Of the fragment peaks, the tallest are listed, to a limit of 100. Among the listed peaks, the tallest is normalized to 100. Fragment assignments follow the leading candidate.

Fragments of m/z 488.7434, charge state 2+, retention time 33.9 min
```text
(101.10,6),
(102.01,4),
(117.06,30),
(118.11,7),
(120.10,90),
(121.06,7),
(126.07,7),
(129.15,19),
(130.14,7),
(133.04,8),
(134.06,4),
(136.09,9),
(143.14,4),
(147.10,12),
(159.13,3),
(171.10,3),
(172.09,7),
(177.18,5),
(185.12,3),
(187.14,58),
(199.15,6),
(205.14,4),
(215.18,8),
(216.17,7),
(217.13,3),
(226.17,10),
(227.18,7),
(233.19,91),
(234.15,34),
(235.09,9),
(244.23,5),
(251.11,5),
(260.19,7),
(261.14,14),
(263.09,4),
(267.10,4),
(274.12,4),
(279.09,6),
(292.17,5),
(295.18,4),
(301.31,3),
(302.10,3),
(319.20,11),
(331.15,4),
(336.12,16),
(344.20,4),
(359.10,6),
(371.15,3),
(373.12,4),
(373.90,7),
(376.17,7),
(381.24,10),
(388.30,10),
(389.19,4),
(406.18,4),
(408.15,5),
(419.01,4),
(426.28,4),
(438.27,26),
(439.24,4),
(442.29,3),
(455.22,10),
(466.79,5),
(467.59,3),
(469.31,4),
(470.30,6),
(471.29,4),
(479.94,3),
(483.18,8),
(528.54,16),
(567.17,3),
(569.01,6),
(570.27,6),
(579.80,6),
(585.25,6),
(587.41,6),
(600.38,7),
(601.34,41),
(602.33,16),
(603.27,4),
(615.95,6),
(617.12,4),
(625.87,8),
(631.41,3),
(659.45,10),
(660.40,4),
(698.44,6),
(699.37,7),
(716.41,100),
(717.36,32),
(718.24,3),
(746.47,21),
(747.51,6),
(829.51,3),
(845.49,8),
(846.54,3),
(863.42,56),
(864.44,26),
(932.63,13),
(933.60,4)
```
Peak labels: 147.10 y1 +K, 381.24 y3 +FS, 438.27 y4 +G, 601.34 y5 +Y, 716.41 y6 +D, 863.42 y7 +F, 261.14 b2 +LF, 376.17 b3 +D, 129.15 y1-H2O, 845.49 y7-H2O, 233.19 a2, 120.10 imm F, 136.09 imm Y, 439.24 y4 M+1, 602.33 y5 M+1, 717.36 y6 M+1, 846.54 y7-H2O M+1, 864.44 y7 M+1
Assignment: LFDYGFSK
Probability: 0.99
Modified residues: none; Formula: C48H65N9O13; Theoretical neutral mass: 975.4702 Da; Intensity explained: 49%; Source protein: serine-type D-Ala-D-Ala carboxypeptidase (Ccel_0520, B8I6L0); Protein's organism: Ruminiclostridium cellulolyticum

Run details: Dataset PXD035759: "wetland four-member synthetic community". Recorded for this sample: organism: Ruminiclostridium cellulolyticum + Desulfovibrio vulgaris + Methanospirillum hungatei + Methanosaeta concilii; strain: H10 + Hildenborough + JF-1 + GP6; material: cells (quad-culture cell pellet); medium: modified VM medium with 10 g/L cellulose. The protease here was trypsin. These are HCD spectra acquired on LTQ Orbitrap Elite. The fragment scans are low resolution (about ±0.5 m/z).